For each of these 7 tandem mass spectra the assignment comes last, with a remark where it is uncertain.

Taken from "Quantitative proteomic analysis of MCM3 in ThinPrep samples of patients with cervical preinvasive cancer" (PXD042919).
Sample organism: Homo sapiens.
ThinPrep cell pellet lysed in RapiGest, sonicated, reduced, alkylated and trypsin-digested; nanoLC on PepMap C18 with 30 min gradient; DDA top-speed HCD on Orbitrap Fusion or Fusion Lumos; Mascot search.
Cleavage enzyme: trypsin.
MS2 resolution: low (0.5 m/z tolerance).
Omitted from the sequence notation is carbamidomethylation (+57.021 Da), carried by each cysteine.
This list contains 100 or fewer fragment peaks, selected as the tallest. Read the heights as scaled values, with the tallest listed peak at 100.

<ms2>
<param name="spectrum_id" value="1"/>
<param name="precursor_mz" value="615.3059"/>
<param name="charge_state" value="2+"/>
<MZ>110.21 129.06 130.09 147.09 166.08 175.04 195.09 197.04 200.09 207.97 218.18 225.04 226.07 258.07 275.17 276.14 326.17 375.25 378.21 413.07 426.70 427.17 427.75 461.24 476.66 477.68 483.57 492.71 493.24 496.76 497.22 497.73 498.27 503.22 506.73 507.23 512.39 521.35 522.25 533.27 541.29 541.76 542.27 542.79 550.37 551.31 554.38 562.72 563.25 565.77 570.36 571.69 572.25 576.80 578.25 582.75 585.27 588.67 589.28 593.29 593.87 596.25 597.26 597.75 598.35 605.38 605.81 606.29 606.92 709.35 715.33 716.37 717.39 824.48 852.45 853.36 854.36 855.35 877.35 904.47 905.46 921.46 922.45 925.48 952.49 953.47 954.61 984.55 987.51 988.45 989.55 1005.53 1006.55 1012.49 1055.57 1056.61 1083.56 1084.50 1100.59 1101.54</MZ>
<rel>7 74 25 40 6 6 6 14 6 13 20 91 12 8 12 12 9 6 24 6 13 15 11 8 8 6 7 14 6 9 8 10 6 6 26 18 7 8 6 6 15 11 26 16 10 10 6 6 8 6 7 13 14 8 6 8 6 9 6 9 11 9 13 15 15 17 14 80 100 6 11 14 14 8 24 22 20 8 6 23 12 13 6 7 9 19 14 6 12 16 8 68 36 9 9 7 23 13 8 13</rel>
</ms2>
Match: SHTNRLE(+14.02)CAK, probability 75%; SHTNR(+14.02)LECAK, probability 10%
The doubt is over which residue is modified.
Protein's organism: Homo sapiens
Neutral mass: 1228.597 Da
Fragment matches (best match): y1 +K 147.09; y2 +A 218.18; y3 +C 378.21; y4 +E(+14.02) 521.35; y7 +NRL 904.47; y8 +T 1005.53; b2 +SH 225.04; b3 +T 326.17; b5 +NR 596.25; b6 +L 709.35; b7 +E(+14.02) 852.45; b8 +C 1012.49; b9 +A 1083.56; y1-H2O 129.06; y2-H2O 200.09; y8-H2O 987.51; b5-H2O 578.25; a2 197.04; a7 824.48; a8 984.55; a9 1055.57; precursor-H2O++ 606.29; H immonium 110.21; y7 13C 905.46; y8 13C 1006.55; b9 13C 1084.50

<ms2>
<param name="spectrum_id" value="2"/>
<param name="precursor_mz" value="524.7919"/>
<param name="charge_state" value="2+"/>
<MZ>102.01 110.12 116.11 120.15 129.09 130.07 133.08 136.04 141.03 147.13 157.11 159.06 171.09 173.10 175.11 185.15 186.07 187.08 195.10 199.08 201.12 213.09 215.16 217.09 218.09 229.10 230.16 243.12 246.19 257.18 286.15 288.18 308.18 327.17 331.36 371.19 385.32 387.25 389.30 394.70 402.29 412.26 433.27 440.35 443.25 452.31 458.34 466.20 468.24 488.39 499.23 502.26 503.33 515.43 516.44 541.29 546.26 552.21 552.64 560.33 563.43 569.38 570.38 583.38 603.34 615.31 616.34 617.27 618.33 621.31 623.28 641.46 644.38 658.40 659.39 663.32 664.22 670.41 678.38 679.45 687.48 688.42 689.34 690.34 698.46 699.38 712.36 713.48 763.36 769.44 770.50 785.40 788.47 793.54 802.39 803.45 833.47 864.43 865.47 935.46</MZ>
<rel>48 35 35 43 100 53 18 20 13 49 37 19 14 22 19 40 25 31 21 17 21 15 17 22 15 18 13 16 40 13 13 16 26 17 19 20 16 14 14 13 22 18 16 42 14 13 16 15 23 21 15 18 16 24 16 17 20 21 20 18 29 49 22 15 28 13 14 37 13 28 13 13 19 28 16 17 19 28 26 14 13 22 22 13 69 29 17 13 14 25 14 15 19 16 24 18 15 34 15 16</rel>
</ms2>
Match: not identified
Neutral mass: 1047.569 Da

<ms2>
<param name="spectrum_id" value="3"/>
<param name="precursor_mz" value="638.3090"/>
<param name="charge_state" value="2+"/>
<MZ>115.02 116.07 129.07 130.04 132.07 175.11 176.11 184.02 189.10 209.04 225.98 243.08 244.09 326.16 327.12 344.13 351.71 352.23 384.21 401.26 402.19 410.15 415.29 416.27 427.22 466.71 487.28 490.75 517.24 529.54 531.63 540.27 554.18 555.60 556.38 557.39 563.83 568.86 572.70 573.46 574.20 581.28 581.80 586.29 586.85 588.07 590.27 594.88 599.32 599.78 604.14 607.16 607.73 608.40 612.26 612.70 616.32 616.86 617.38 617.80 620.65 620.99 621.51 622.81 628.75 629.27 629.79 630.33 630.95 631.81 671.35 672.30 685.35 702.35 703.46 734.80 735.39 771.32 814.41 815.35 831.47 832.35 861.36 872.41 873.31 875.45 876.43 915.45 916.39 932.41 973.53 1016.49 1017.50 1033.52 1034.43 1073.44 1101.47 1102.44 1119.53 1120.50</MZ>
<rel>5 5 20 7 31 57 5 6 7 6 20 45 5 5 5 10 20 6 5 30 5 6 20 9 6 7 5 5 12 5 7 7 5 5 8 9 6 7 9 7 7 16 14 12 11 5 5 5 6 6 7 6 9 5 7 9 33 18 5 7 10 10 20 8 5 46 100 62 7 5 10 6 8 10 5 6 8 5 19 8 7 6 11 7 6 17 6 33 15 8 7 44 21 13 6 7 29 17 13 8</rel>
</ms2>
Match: NQTTEMR(+14.02)PER, probability 70%; NQTTEMRPE(+14.02)R, probability 10%; NQTTE(+14.02)MRPER, probability 5%
The doubt is over which residue is modified.
Protein's organism: Homo sapiens
Neutral mass: 1274.603 Da
Fragment matches (best match): y1 +R 175.11; y3 +PE 401.26; y5 +MR(+14.02) 702.35; y5++ 351.71; y6 +E 831.47; y7 +T 932.41; y7++ 466.71; y8 +T 1033.52; y8++ 517.24; y9++ +Q 581.28; b2 +NQ 243.08; b3 +T 344.13; b5 +TE 574.20; b7 +MR(+14.02) 875.45; b9 +PE 1101.47; y3-NH3 384.21; y5-NH3 685.35; y6-NH3 814.41; y7-NH3 915.45; y8-NH3 1016.49; b2-NH3 225.98; b3-H2O 326.16; b3-NH3 327.12; b4-H2O 427.22; precursor-H2O++ 629.79; y3 13C 402.19; y5 13C 703.46; y6-NH3 13C 815.35; b7 13C 876.43; y7-NH3 13C 916.39; y8-NH3 13C 1017.50; y8 13C 1034.43; b9 13C 1102.44

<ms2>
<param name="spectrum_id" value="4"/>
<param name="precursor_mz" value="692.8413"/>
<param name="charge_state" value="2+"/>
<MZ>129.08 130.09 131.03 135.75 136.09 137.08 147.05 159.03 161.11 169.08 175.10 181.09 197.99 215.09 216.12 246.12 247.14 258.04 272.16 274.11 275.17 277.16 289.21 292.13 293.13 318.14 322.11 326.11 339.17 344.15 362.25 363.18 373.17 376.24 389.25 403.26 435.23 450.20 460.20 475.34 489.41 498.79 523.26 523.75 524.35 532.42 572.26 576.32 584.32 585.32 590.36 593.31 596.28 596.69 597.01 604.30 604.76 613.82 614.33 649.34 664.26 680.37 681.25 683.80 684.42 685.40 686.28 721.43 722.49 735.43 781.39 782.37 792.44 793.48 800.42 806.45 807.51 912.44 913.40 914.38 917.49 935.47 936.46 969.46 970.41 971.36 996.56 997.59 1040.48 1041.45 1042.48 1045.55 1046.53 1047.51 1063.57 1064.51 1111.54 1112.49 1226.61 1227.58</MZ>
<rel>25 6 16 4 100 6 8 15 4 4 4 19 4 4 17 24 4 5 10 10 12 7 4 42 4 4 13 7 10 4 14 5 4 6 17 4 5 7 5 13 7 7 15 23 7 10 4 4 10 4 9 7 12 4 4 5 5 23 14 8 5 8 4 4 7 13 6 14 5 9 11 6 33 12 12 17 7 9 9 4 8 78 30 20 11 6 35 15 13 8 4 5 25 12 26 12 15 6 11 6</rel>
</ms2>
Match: SAYQE(+14.02)AMDISKK, probability 90%
Calculated monoisotopic mass: 1383.6704 Da
Precursor mass error: -1.7 ppm
Matched intensity: 49%
Protein's organism: Homo sapiens
Neutral mass: 1383.668 Da
Residues the ladder does not order: none
Fragment matches: y1 +K 147.05; y2 +K 275.17; y3 +S 362.25; y4 +I 475.34; y5 +D 590.36; y6 +M 721.43; y7 +A 792.44; y8 +E(+14.02) 935.47; y9 +Q 1063.57; y9++ 532.42; y10 +Y 1226.61; y10++ 613.82; y11++ +A 649.34; b2 +SA 159.03; b3 +Y 322.11; b4 +Q 450.20; b5 +E(+14.02) 593.31; b6 +A 664.26; y1-H2O 129.08; y3-H2O 344.15; y5-H2O 572.26; y8-H2O 917.49; y9-H2O 1045.55; y9-NH3 1046.53; b5-NH3 576.32; a2 131.03; precursor-H2O++ 683.80; Y immonium 136.09; y3 13C 363.18; y6 13C 722.49; y7 13C 793.48; y8 13C 936.46; y9-NH3 13C 1047.51; y9 13C 1064.51; y10 13C 1227.58

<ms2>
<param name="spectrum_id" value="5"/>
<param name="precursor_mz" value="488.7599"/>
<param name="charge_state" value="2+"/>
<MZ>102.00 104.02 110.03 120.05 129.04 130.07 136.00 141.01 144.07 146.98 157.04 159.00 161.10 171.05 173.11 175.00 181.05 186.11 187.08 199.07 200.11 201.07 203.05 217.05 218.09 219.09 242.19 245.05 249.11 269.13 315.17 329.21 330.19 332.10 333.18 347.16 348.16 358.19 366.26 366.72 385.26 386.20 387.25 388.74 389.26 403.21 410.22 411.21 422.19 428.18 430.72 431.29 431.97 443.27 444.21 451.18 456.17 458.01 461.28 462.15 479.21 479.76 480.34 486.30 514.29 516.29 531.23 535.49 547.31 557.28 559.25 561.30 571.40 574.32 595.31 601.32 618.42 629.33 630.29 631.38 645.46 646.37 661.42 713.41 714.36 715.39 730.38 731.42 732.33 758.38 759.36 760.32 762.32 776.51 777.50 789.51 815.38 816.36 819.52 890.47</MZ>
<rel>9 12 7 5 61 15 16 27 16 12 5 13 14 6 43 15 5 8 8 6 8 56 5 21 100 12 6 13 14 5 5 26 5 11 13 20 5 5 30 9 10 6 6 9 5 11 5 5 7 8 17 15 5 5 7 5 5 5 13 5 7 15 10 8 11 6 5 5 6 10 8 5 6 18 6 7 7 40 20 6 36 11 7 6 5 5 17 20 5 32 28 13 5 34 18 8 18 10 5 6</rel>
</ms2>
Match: GE(+14.02)MALKDAK, probability 90%
Calculated monoisotopic mass: 975.5059 Da
Precursor mass error: -0.7 ppm
Matched intensity: 39%
Neutral mass: 975.505 Da
Residues the ladder does not order: G1-E2
Fragment matches: y1 +K 146.98; y2 +A 218.09; y3 +D 333.18; y4 +K 461.28; y5 +L 574.32; y6 +A 645.46; y7 +M 776.51; y7++ 388.74; b2 +GE(+14.02) 201.07; b3 +M 332.10; b4 +A 403.21; b5 +L 516.29; y1-H2O 129.04; y2-H2O 200.11; y4-H2O 443.27; y4-NH3 444.21; y5-NH3 557.28; a2 173.11; precursor-H2O++ 479.76; M immonium 104.02; y4 13C 462.15; y6 13C 646.37; y7 13C 777.50

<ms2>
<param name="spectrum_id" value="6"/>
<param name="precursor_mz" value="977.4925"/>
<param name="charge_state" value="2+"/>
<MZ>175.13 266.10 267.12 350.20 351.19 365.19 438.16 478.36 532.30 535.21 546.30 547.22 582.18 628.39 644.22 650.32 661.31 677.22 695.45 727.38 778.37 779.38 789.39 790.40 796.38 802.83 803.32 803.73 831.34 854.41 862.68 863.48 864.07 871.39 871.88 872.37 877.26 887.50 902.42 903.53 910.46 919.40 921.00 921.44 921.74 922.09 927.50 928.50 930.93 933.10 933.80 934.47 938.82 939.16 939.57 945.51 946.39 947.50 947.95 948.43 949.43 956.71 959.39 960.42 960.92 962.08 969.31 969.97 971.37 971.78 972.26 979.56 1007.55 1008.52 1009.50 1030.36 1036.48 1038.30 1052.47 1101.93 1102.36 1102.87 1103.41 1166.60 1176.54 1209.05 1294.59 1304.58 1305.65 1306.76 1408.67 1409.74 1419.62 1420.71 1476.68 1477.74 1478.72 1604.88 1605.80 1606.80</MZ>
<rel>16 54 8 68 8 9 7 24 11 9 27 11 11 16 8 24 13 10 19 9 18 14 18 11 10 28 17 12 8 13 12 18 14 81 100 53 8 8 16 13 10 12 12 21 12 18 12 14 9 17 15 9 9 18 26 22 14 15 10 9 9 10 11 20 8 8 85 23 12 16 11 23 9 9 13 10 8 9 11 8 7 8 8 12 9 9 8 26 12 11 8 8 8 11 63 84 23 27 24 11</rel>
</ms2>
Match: IVHKGDECILKDNNE(+14.02)R, probability 80%
Neutral mass: 1952.970 Da
Fragment matches: y1 +R 175.13; y4 +NNE(+14.02) 546.30; y5 +D 661.31; y6 +K 789.39; y7 +L 902.42; y10 +ECI 1304.58; y11 +D 1419.62; y12 +G 1476.68; y13 +K 1604.88; y14++ +H 871.88; y15++ +V 921.00; b3 +IVH 350.20; b4 +K 478.36; b5 +G 535.21; b6 +D 650.32; b7 +E 779.38; b8 +C 939.57; b9 +I 1052.47; b12 +LKD 1408.67; b8-H2O 921.44; precursor-NH3++ 969.31; b3 13C 351.19; y4 13C 547.22; y6 13C 790.40; y10 13C 1305.65; b12 13C 1409.74; y13 13C 1605.80

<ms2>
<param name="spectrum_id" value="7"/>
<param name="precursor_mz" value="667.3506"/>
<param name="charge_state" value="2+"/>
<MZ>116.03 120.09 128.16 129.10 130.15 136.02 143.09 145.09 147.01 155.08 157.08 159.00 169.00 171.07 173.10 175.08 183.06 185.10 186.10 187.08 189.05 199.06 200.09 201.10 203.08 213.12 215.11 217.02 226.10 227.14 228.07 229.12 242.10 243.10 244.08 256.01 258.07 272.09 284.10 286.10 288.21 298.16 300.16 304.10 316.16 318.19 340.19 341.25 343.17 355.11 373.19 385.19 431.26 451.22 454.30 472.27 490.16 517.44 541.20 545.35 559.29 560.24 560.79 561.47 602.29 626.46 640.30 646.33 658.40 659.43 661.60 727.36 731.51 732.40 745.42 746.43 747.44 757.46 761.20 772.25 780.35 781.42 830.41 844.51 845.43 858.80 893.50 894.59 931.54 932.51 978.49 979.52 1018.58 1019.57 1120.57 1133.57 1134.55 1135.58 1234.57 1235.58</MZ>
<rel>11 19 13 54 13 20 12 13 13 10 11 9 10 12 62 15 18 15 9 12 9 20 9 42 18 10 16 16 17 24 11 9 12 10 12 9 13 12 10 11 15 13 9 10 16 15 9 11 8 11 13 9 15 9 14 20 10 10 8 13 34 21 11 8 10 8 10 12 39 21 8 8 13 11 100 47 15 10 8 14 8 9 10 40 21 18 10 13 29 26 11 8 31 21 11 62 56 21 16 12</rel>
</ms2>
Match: VTDSSVSVQLRE(+14.02), probability 50%; VTDSSVSVQLR(+14.02)E, probability 35%
The doubt is over which residue is modified.
Protein's organism: Homo sapiens
Neutral mass: 1332.687 Da
Fragment matches (best match): y2 +RE(+14.02) 318.19; y3 +L 431.26; y4 +Q 559.29; y6 +SV 745.42; y6++ 373.19; y7 +V 844.51; y8 +S 931.54; y9 +S 1018.58; y10 +D 1133.57; y11 +T 1234.57; b2 +VT 201.10; b3 +D 316.16; b5 +SS 490.16; y2-H2O 300.16; b2-H2O 183.06; b3-H2O 298.16; b4-H2O 385.19; b5-H2O 472.27; a2 173.10; a3 288.21; y6 13C 746.43; y7 13C 845.43; y9 13C 1019.57; y10 13C 1134.55; y11 13C 1235.58